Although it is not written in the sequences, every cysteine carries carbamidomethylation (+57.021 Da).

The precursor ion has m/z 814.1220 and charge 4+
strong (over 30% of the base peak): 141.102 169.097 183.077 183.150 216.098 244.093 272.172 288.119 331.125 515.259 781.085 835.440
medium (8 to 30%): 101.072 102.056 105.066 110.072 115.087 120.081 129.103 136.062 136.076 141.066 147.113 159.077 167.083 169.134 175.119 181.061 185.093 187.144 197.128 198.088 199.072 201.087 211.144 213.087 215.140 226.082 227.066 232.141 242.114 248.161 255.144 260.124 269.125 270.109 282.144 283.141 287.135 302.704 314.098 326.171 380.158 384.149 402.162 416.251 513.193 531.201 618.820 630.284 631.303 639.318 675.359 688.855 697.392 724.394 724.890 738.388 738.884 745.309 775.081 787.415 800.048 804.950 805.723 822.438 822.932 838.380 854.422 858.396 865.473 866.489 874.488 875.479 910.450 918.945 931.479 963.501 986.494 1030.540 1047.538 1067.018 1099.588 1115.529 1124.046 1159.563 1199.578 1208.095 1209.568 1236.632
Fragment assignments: y1 (175.119), y2 (272.172), y4 (515.259), y5 (630.284), y6 (745.309), y7 (858.396), y8 (986.494), y9 (1099.588), y10 (1236.632), y10(2+) (618.820), y14(2+) (854.422), y15(2+) (918.945), b2 (201.087), b3 (288.119), b5 (531.201), y2-NH3 (255.144), y19-H3PO4(2+) (1067.018), y20-H3PO4(2+) (1124.046), y21-H3PO4(2+) (1159.563), y22-H3PO4(2+) (1208.095), b2-H2O (183.077), b3-H2O (270.109), b5-H2O (513.193), a1 (102.056), a3 (260.124), internal ASQ-H2O (269.125), internal PAN (283.141), internal ASQ (287.135), internal DPI (326.171), internal SQD (331.125), internal ASQD (402.162), imm Q (101.072), imm H (110.072)
First choice: [Acetyl]-SASQDPIPANGGS[Phospho]IEENLDHLKLDDNEPR, probability 0.99
Formula: C132H210N39O55P; Explained intensity: 39%; Observed mass: 3252.459 Da; Order taken from the database: S1-A2, Q4-D5, P6-I14, E16-D19, N26-E27

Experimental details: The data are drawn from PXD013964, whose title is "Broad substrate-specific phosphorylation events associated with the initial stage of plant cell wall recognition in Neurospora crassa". This one is from Neurospora crassa. Sample details: strain: FGSC 2489; genotype: wild type; medium: Vogel's salts, pre-grown on 2% sucrose; treatment: D-xylose; dose: 2 mM; time: 2 minute; extract: IMAC phosphopeptide enrichment. Enzymatic digestion was performed using trypsin. Instrument | Q Exactive.